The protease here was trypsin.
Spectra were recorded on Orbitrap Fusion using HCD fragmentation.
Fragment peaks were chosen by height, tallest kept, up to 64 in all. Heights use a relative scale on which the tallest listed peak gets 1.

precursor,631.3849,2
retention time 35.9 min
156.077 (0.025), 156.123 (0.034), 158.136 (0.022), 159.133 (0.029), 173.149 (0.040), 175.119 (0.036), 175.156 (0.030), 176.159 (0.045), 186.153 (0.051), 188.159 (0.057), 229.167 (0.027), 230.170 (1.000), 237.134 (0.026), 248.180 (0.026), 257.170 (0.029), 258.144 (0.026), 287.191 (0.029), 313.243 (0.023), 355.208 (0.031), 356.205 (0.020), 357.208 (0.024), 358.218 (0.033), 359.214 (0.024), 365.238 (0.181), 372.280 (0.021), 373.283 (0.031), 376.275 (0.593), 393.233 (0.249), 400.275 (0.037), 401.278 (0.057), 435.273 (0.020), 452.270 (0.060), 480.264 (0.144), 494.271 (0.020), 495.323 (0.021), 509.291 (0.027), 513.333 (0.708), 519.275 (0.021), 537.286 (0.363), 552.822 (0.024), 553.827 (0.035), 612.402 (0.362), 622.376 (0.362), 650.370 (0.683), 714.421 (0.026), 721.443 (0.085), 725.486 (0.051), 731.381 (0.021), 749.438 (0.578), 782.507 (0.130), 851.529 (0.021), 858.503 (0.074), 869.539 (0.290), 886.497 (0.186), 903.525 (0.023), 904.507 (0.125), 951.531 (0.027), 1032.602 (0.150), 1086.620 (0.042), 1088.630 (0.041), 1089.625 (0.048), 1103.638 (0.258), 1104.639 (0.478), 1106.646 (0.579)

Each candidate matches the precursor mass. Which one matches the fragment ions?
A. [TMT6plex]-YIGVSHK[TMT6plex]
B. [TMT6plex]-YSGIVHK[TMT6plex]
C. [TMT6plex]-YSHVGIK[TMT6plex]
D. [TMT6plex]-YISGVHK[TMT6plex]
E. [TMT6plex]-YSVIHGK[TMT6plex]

Select B ([TMT6plex]-YSGIVHK[TMT6plex]). Matched fragment ions of the b and y series: 7 for A, 13 for B, 7 for C, 9 for D and 7 for E.

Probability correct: 0.99
Peak identities: 230.17 = whole tag, 513.33 = y2, 650.37 = b4, 376.28 = y1, 749.44 = b5, 537.29 = b3, 612.40 = y3, 622.38 = prec-H2O++, 869.54 = y6, 393.23 = b1, 886.50 = b6, 365.24 = a1, 480.26 = b2, 782.51 = y5, 721.44 = a5, 858.50 = a6, 452.27 = a2, 725.49 = y4, 509.29 = a3, 258.14 = int(SGI), 237.13 = int(VH), 851.53 = y6-H2O, 519.28 = b3-H2O, 495.32 = y2-H2O, 435.27 = y6++